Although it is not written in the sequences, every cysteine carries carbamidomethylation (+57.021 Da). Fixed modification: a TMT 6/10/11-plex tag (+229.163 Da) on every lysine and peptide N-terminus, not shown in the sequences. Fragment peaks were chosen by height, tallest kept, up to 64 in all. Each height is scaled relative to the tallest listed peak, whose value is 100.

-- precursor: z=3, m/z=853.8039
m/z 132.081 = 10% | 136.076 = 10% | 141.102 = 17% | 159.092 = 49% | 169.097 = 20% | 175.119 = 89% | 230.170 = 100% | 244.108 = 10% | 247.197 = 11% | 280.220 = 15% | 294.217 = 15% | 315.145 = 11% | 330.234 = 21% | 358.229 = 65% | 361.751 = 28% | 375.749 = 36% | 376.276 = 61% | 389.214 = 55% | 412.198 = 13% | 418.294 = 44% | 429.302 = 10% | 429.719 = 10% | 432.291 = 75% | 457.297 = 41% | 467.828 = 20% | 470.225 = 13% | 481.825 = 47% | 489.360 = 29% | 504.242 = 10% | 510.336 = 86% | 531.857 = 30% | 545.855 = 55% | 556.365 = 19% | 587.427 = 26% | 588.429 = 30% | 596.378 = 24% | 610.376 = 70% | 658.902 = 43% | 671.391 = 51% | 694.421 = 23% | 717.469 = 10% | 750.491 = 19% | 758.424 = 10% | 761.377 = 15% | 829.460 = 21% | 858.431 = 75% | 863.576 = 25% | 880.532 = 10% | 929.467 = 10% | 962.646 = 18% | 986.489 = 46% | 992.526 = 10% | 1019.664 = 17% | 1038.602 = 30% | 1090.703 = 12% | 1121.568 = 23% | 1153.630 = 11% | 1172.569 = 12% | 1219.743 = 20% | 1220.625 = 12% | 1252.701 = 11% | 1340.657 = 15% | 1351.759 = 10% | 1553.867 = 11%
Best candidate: KYLVGAEPAWGAPGTVDVDR
Confidence in the match: 99%
Monoisotopic mass: 2558.3899 Da
Matched intensity: 63%
Bonds covered: 16 of 19
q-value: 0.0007
Measured neutral mass: 2558.390 Da
Order taken from the database: G14-V16, V18-D19
Fragment matches:
m/z 132.081 = 10% <unassigned> | 136.076 = 10% <immonium Y> | 141.102 = 17% <internal-PA-CO> | 159.092 = 49% <immonium W> | 169.097 = 20% <internal-PA> | 175.119 = 89% <y1> | 230.170 = 100% <tag ion> | 244.108 = 10% <y4-NH3++> | 247.197 = 11% <unassigned> | 280.220 = 15% <unassigned> | 294.217 = 15% <b1++> | 315.145 = 11% <internal-AWG> | 330.234 = 21% <unassigned> | 358.229 = 65% <unassigned> | 361.751 = 28% <unassigned> | 375.749 = 36% <b2++> | 376.276 = 61% <unassigned> | 389.214 = 55% <y3> | 412.198 = 13% <internal-PAWG> | 418.294 = 44% <unassigned> | 429.302 = 10% <unassigned> | 429.719 = 10% <y8++> | 432.291 = 75% <b3++> | 457.297 = 41% <unassigned> | 467.828 = 20% <unassigned> | 470.225 = 13% <internal-PGTVD> | 481.825 = 47% <b4++> | 489.360 = 29% <unassigned> | 504.242 = 10% <y4> | 510.336 = 86% <b5++> | 531.857 = 30% <unassigned> | 545.855 = 55% <b6++> | 556.365 = 19% <unassigned> | 587.427 = 26% <b1> | 588.429 = 30% <unassigned> | 596.378 = 24% <unassigned> | 610.376 = 70% <b7++> | 658.902 = 43% <b8++> | 671.391 = 51% <unassigned> | 694.421 = 23% <b9++> | 717.469 = 10% <unassigned> | 750.491 = 19% <b2> | 758.424 = 10% <unassigned> | 761.377 = 15% <y7> | 829.460 = 21% <unassigned> | 858.431 = 75% <y8> | 863.576 = 25% <b3> | 880.532 = 10% <unassigned> | 929.467 = 10% <y9> | 962.646 = 18% <b4> | 986.489 = 46% <y10> | 992.526 = 10% <unassigned> | 1019.664 = 17% <b5> | 1038.602 = 30% <unassigned> | 1090.703 = 12% <b6> | 1121.568 = 23% <unassigned> | 1153.630 = 11% <unassigned> | 1172.569 = 12% <y11> | 1219.743 = 20% <b7> | 1220.625 = 12% <unassigned> | 1252.701 = 11% <unassigned> | 1340.657 = 15% <y13> | 1351.759 = 10% <unassigned> | 1553.867 = 11% <unassigned>

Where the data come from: The sample was obtained from Mus musculus. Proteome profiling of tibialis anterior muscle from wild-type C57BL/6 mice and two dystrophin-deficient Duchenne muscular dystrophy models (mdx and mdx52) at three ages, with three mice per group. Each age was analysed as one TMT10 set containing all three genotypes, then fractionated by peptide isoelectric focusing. Conditions of this sample: strain: C57BL/6 background; material: tibialis anterior muscle; health: mixed: healthy and Duchenne muscular dystrophy models; multiplexed genotypes: wild type, mdx, mdx52 (3 mice each); fraction: IEF fraction 59. Enzyme used for proteolysis: trypsin. Data were collected with HCD fragmentation on Q Exactive.